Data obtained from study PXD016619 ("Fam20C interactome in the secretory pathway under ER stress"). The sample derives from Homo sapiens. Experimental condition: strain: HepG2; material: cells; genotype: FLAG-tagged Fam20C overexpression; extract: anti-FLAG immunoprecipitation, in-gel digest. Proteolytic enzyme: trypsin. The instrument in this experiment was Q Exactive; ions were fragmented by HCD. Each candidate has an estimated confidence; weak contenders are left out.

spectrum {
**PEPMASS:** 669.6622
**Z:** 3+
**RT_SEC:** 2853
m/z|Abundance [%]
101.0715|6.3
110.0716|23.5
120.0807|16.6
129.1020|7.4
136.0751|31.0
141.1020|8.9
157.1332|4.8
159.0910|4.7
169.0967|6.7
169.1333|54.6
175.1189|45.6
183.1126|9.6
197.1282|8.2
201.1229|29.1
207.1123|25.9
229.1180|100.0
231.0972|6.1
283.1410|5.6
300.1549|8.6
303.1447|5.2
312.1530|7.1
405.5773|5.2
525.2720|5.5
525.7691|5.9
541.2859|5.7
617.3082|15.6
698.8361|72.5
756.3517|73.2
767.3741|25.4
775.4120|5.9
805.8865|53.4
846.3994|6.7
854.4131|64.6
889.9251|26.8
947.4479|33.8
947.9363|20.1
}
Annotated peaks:
ion	m/z
immonium Q	101.0715
immonium H	110.0716
immonium F	120.0807
immonium Y	136.0751
AP-CO internal	141.1020
AP internal	169.0967
PV-CO internal	169.1333
y1	175.1189
PV internal	197.1282
a2	201.1229
b2	229.1180
ET internal	231.0972
b3	300.1549
PVD internal	312.1530
y4	541.2859
y9²⁺	617.3082
y10²⁺	698.8361
y11²⁺	756.3517
y6	767.3741
y12²⁺	805.8865
y13²⁺	854.4131
y14²⁺	889.9251
y15²⁺	947.4479
ID: LDAPVDYFYRPETQHR
Chance of being right: 0.99
Close rivals: -
Modifications: none | Molecular formula: C91H131N25O27 | Precursor mass error: +0.1 ppm | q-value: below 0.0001 | Protein match: General transcription factor 3C polypeptide 5 (GTF3C5, Q9Y5Q8) | Taxon: Homo sapiens | Precursor neutral mass: 2005.965 Da | Order not fixed by the main ion series: F8-R10, P11-E12, T13-H15